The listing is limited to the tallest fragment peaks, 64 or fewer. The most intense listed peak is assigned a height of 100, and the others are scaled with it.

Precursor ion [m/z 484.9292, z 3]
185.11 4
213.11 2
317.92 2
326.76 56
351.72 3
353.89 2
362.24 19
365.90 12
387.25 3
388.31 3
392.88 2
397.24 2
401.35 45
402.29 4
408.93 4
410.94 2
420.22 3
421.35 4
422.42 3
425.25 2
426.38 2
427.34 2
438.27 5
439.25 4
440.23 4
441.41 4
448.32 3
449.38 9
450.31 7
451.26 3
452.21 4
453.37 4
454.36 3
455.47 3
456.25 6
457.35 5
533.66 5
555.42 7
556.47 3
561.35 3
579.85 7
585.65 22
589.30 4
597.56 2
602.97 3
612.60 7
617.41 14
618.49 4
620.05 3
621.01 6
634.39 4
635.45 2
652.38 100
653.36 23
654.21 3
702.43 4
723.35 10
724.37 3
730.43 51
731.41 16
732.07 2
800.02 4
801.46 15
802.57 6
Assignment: VLEFAGLAPSGTYK - 99%
PTMs: none; Elemental formula: C68H105N15O20; Precursor error: -0.2 ppm; Intensity explained: 66%; Cleavages seen: 4 of 13; Source protein: Methyltransferase (TCDM_08293, V5D8K9); Location: 176-189; Species: Trypanosoma cruzi; Measured neutral mass: 1451.766 Da; Order not shown by the fragments: V1-L2, E3-G6, P9-K14
Fragment assignments: [(652.38, "y6"), (326.76, "y6++"), (723.35, "y7"), (362.24, "y7++"), (213.11, "b2"), (617.41, "b6"), (730.43, "b7"), (365.90, "b7++"), (801.46, "b8"), (401.35, "b8++"), (634.39, "y6-H2O"), (618.49, "b6 isotope"), (653.36, "y6 isotope"), (724.37, "y7 isotope"), (731.41, "b7 isotope"), (802.57, "b8 isotope")]

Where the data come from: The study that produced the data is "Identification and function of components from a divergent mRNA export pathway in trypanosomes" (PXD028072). The sample analysed here came from Trypanosoma cruzi Dm28c. Sample conditions: strain: Dm28c; genotype: wild type. The enzyme used for digestion was trypsin. Acquisition was done on LTQ Orbitrap XL ETD. MS2 resolution: low (0.5 m/z tolerance).